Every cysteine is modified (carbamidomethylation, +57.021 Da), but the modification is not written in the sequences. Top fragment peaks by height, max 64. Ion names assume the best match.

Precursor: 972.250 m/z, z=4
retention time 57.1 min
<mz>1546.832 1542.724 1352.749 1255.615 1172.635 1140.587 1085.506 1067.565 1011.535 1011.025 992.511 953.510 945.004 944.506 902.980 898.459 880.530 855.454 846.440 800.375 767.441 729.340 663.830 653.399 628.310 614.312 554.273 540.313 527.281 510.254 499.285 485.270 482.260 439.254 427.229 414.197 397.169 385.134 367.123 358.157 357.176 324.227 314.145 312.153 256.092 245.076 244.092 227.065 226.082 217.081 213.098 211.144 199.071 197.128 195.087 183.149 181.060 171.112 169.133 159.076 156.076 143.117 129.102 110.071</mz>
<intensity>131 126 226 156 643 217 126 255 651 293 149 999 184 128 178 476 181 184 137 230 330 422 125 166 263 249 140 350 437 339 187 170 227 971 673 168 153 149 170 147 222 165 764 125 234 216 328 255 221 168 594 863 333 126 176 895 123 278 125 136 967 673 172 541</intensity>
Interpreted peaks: y1 +H = 156.076 | y2 +G = 213.098 | y3 +T = 314.145 | y4 +L = 427.229 | y5 +L = 540.313 | y6 +L = 653.399 | y7 +N = 767.441 | y8 +I = 880.530 | y13 = 1352.749 | y15 +GH = 1546.832 | y16^2 +Y = 855.454 | y18^2 +PV = 953.510 | y19^2 +D = 1011.025 | y20^2 +I = 1067.565 | y22^2 +PL = 1172.635 | b2 +GI = 171.112 | b4 +EN = 414.197 | b5 +I = 527.281 | b8 +KNE = 898.459 | b10 +IE = 1140.587 | b11 +D = 1255.615 | b11^2 = 628.310 | b12^2 +A = 663.830 | b14 +SE = 1542.724 | y2-H2O = 195.087 | y16-H2O^2 = 846.440 | y18-H2O^2 = 944.506 | y18-NH3^2 = 945.004 | b4-NH3 = 397.169 | b5-NH3 = 510.254 | a2 = 143.117 | a5 = 499.285 | int(AS) = 159.076 | int(PV-CO) = 169.133 | int(PL-CO) = 183.149 | int(PV) = 197.128 | int(SE-H2O) = 199.071 | int(PL) = 211.144 | int(SE) = 217.081 | int(EN-H2O) = 226.082 | int(ED-H2O) = 227.065 | int(EN) = 244.092 | int(ED) = 245.076 | int(DPV) = 312.153 | int(PLI) = 324.227 | int(IEN) = 357.176 | int(IED) = 358.157 | int(PLID) = 439.254 | int(ENIK) = 485.270 | int(PVYGH) = 554.273 | immonium H = 110.071 | y19^2+i = 1011.535
Peptide: GIENIKNEIEDASEPLIDPVYGHGSQSLINLLLTGH
Estimated confidence: very strong, 99%
Explained intensity: 88%
Bonds covered: 22 of 35
From protein: Ubiquitin carboxyl-terminal hydrolase MINDY-3 (MINDY3, Q9H8M7)
Observed mass: 3884.971 Da

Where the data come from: Material from Homo sapiens was analysed. Fragmentation | HCD.